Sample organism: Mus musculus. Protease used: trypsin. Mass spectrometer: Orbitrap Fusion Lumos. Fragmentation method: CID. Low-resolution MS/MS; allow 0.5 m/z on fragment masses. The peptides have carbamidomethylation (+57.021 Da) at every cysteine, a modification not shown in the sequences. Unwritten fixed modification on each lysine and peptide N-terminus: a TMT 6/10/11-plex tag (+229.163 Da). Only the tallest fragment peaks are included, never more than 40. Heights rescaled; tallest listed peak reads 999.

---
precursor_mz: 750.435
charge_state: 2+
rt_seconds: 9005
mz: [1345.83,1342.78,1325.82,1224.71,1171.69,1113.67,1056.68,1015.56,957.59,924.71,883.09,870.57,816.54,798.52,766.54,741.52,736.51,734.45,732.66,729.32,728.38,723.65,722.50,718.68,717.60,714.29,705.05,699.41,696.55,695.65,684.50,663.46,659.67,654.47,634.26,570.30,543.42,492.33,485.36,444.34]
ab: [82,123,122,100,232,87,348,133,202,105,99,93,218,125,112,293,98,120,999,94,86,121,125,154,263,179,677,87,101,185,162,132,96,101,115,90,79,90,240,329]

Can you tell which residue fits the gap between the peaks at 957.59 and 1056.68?
A gap of 99.09 fits valine (V), residue mass 99.07.

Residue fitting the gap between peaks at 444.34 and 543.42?
Gap 99.08: valine (V), residue mass 99.07.

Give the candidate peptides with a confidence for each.
VDVSSVPAEVLR
Probability: 99%

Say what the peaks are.
b2 = 444.34, b3 = 543.42, y5-NH3 = 570.30, y6 = 684.50, b5-H2O = 699.41, b5 = 717.60, b5 isotope = 718.68, p-H2O++ = 741.52, y7-NH3 = 766.54, b6-H2O = 798.52, b6 = 816.54, y8 = 870.57, y9 = 957.59, y10 = 1056.68, b9 = 1113.67, y11 = 1171.69, b11 = 1325.82

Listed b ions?
b2, b3, b5, b6, b9 and b11.

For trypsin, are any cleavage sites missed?
There are none.